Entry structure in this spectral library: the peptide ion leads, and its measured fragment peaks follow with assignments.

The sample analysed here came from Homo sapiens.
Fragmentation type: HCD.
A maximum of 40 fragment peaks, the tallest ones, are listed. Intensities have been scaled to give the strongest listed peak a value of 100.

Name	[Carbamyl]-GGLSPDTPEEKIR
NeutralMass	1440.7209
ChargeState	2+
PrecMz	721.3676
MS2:
Masse 129.1022, Int. 4
Masse 157.0976, Int. 3 "int SP-CO"
Masse 158.0561, Int. 4 "b2+"
Masse 175.1190, Int. 7 "y1+"
Masse 185.0922, Int. 4 "int SP"
Masse 201.1233, Int. 5 "int LS"
Masse 213.0870, Int. 10 "int PD"
Masse 228.1344, Int. 3
Masse 243.1451, Int. 20 "a3+"
Masse 258.1447, Int. 6 "int EK"
Masse 271.1400, Int. 33 "b3+"
Masse 288.2020, Int. 3 "y2+"
Masse 297.1551, Int. 3
Masse 300.1186, Int. 5 "int SPD"
Masse 314.1347, Int. 9 "int PDT"
Masse 315.1662, Int. 7
Masse 340.1613, Int. 5 "b4-H2O+"
Masse 341.1449, Int. 4
Masse 358.1720, Int. 14 "b4+"
Masse 386.2213, Int. 5 "y6++"
Masse 390.1290, Int. 3
Masse 401.1665, Int. 5 "int SPDT"
Masse 416.2977, Int. 5 "y3+"
Masse 436.7449, Int. 10 "y7++"
Masse 461.1654, Int. 3
Masse 533.7798, Int. 7 "y9-H2O++"
Masse 542.7849, Int. 31 "y9++"
Masse 545.3400, Int. 5 "y4+"
Masse 577.2950, Int. 3 "y10-H2O++"
Masse 586.3010, Int. 14 "y10++"
Masse 656.3925, Int. 4
Masse 754.4105, Int. 3 "y6-NH3+"
Masse 771.4354, Int. 48 "y6+"
Masse 828.4566, Int. 4
Masse 872.4831, Int. 36 "y7+"
Masse 987.5095, Int. 21 "y8+"
Masse 1066.5483, Int. 4 "y9-H2O+"
Masse 1067.5327, Int. 3 "y9-NH3+"
Masse 1084.5624, Int. 100 "y9+"
Masse 1171.5945, Int. 33 "y10+"
Est. probability: 99%

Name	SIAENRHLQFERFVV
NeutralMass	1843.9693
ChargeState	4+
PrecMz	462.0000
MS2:
Masse 110.0718, Int. 7 "H immonium"
Masse 118.0865, Int. 9 "y1+"
Masse 120.0810, Int. 14 "F immonium"
Masse 128.1073, Int. 9
Masse 129.1024, Int. 7
Masse 136.0761, Int. 8
Masse 147.1127, Int. 9
Masse 173.0929, Int. 8
Masse 173.1286, Int. 100 "a2+"
Masse 189.0870, Int. 8
Masse 201.1234, Int. 10 "b2+"
Masse 290.6512, Int. 11
Masse 304.6482, Int. 6
Masse 347.1934, Int. 8
Masse 359.0288, Int. 20
Masse 361.1900, Int. 6
Masse 425.2196, Int. 9
Masse 427.8853, Int. 6
Masse 428.2234, Int. 7
Masse 429.0892, Int. 17
Masse 471.2325, Int. 6 "int AENR"
Masse 494.5924, Int. 6 "b12+++"
Masse 500.6006, Int. 8
Masse 510.2648, Int. 6
Masse 543.6178, Int. 6 "b13+++"
Masse 548.9588, Int. 36 "y13+++"
Masse 549.2927, Int. 41 "y13+++ isotope"
Masse 608.2897, Int. 15
Masse 641.3283, Int. 7
Masse 649.3691, Int. 6 "y5+"
Masse 706.4242, Int. 7
Masse 714.8690, Int. 9
Masse 721.3751, Int. 6
Masse 722.8939, Int. 11 "y11++"
Masse 750.3952, Int. 8
Masse 787.4160, Int. 7 "y12++"
Masse 796.4362, Int. 19 "y6+"
Masse 822.9371, Int. 6 "y13++"
Masse 823.4379, Int. 7 "y13++ isotope"
Masse 924.4952, Int. 9 "y7+"
Est. probability: 99%

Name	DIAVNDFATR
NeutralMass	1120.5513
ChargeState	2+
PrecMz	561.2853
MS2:
Masse 110.0712, Int. 5
Masse 120.0807, Int. 6 "F immonium"
Masse 129.1025, Int. 3
Masse 136.0757, Int. 11
Masse 143.1181, Int. 14 "int AV-CO"
Masse 147.1131, Int. 2
Masse 156.1021, Int. 3
Masse 171.1137, Int. 4 "int AV"
Masse 175.1187, Int. 7 "y1+"
Masse 183.1134, Int. 3
Masse 187.1452, Int. 2
Masse 201.1237, Int. 100 "a2+"
Masse 221.0932, Int. 3
Masse 229.1186, Int. 50 "b2+"
Masse 268.8445, Int. 2
Masse 274.6492, Int. 2
Masse 276.1371, Int. 2
Masse 276.1691, Int. 3 "y2+"
Masse 300.1560, Int. 32 "b3+"
Masse 322.1398, Int. 2
Masse 347.2056, Int. 5 "y3+"
Masse 369.2268, Int. 2
Masse 399.2256, Int. 3 "b4+"
Masse 400.1890, Int. 2
Masse 494.2719, Int. 13 "y4+"
Masse 579.3661, Int. 3
Masse 609.2995, Int. 9 "y5+"
Masse 621.3104, Int. 3
Masse 685.3116, Int. 3
Masse 686.3149, Int. 4
Masse 705.3394, Int. 2 "y6-H2O+"
Masse 706.3204, Int. 3 "y6-NH3+"
Masse 723.3431, Int. 65 "y6+"
Masse 798.3947, Int. 3
Masse 822.4107, Int. 40 "y7+"
Masse 876.4426, Int. 2
Masse 893.4490, Int. 78 "y8+"
Masse 900.4511, Int. 3
Masse 957.4860, Int. 3
Masse 1079.4808, Int. 2
Est. probability: 99%